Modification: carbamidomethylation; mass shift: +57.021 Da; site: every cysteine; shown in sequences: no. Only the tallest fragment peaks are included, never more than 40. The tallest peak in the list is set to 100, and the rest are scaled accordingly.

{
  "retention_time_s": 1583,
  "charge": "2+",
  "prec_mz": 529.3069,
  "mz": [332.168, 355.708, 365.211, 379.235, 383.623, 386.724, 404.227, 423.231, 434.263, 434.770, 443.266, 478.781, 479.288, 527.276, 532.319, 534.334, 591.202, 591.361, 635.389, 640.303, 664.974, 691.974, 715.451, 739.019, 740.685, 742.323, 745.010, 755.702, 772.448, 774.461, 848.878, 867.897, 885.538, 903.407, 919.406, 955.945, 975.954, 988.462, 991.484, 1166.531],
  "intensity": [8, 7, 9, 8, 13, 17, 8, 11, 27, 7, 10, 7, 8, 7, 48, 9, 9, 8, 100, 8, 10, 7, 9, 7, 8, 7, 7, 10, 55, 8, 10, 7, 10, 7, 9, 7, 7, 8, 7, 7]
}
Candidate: TALHTLFVR (0.99)
PTMs: none
Molecular formula: C49H80N14O12
Share of listed intensity explained: 47%
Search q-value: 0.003
Organism: Mus musculus
Neutral mass: 1056.599 Da
Termini: one end was not made by the enzyme
Order taken from the database: L6-R9
Peak identities: [(386.724, "y(6)(2+)"), (404.227, "y(3)-NH3"), (423.231, "b(4)"), (434.263, "y(7)-H2O(2+)"), (443.266, "y(7)(2+)"), (478.781, "y(8)(2+)"), (534.334, "y(4)"), (635.389, "y(5)"), (772.448, "y(6)"), (885.538, "y(7)")]

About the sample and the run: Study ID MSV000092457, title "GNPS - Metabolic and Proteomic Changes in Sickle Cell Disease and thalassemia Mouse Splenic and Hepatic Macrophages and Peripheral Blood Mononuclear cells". The sample was prepared from Mus musculus. Conditions of this sample: material: spleen macrophages; health: beta-thalassemia; genotype: Hbbth3/+ (heterozygous beta1/beta2 globin deletion). The protease here was trypsin. The spectra were recorded on timsTOF Pro 2.